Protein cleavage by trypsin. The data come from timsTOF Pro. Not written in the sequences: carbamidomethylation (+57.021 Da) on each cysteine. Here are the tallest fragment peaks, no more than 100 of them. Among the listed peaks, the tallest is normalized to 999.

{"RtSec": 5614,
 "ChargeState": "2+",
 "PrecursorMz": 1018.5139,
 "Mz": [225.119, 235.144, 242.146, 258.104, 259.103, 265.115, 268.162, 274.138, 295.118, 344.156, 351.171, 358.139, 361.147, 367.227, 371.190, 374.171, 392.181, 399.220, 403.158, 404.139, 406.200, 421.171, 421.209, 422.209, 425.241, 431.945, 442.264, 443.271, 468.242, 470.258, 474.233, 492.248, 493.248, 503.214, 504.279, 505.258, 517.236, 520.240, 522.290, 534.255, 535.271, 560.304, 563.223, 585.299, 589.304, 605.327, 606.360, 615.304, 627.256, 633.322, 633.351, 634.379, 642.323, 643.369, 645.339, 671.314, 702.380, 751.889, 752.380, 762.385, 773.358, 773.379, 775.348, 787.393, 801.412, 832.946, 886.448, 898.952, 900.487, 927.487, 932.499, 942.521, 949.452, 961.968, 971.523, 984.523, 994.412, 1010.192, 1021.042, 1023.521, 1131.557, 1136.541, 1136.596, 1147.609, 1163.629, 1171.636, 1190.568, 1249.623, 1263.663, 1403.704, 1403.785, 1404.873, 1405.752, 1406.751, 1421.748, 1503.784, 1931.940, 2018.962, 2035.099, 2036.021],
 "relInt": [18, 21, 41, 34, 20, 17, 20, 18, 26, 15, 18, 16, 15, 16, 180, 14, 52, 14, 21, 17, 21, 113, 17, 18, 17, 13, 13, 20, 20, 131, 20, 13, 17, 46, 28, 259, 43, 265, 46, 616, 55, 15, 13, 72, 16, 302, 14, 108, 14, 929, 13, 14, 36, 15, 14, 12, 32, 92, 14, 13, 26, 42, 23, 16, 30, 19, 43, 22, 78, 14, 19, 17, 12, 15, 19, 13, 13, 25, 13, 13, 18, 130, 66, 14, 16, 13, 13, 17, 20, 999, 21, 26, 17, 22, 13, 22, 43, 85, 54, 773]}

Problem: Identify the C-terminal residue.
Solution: It is lysine (K).

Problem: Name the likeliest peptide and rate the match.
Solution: IQEYVPGISYIMGFYQK [0.99]

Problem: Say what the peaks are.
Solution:
- b2-NH3, 225.119
- b2, 242.146
- b3, 371.190
- internal EYV-H2O, 374.171
- internal EYV, 392.181
- internal QEY-H2O, 403.158
- internal QEY, 421.171
- y3-NH3, 421.209
- b4-NH3, 517.236
- internal QEYV, 520.240
- b4, 534.255
- y4, 585.299
- a5, 605.327
- b5-H2O, 615.304
- b5, 633.322
- y5, 642.323
- y13^2+, 751.889
- y6, 773.358
- b7, 787.393
- y7, 886.448
- b8, 900.487
- y16^2+, 961.968
- y9, 1136.541
- y10, 1249.623
- b11, 1263.663
- y12, 1403.704
- p, 2036.021

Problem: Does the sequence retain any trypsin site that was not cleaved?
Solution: There are none.

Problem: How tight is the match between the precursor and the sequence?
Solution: Computed m/z 1018.5135, giving +0.4 ppm error.

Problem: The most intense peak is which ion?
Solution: It is y12 at m/z 1403.704: the last 12 residues (PGISYIMGFYQK), charge 1+.